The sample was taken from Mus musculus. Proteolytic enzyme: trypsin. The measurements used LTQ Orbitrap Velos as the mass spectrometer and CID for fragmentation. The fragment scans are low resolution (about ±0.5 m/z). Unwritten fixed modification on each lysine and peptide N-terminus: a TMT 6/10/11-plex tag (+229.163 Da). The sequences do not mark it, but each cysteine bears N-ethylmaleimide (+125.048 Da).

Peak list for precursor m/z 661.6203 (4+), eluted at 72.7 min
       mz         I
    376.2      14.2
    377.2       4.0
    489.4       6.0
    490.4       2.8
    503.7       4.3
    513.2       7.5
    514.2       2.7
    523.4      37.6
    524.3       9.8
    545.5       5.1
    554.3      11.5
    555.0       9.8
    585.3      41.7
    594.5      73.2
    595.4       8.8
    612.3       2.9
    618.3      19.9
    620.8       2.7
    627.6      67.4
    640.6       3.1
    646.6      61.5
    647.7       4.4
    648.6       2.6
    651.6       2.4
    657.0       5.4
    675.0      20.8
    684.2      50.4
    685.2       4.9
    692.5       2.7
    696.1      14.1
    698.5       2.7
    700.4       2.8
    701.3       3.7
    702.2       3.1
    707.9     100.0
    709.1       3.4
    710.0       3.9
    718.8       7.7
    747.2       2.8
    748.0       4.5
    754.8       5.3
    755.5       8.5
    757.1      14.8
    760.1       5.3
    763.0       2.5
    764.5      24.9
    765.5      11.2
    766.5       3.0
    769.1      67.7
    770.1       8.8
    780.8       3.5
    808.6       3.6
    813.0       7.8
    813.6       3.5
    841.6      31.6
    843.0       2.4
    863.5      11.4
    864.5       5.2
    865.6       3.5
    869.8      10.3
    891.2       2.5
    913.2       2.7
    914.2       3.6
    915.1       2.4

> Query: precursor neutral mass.
It comes to 2642.452 Da, via (m/z − 1.00728) × 4.

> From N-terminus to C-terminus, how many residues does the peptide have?
Length: 19 residues.

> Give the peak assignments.
376.2 [y1], 377.2 [y1 isotope], 523.4 [y2], 524.3 [y2 isotope], 554.3 [y8++], 594.5 [y3 or b13+++], 627.6 [b14+++], 646.6 [b15+++], 684.2 [b16+++], 707.9 [b17+++], 757.1 [b18+++], 764.5 [y5], 765.5 [y5 isotope], 769.1 [b11++], 863.5 [y6], 864.5 [y6 isotope]

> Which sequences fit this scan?
ILMNPQRDDSHPFVGLAFK
ID confidence: 0.99

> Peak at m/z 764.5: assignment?
Ion: y5. m/z: 764.5. Corresponds to the last 5 residues (GLAFK), charge 1+.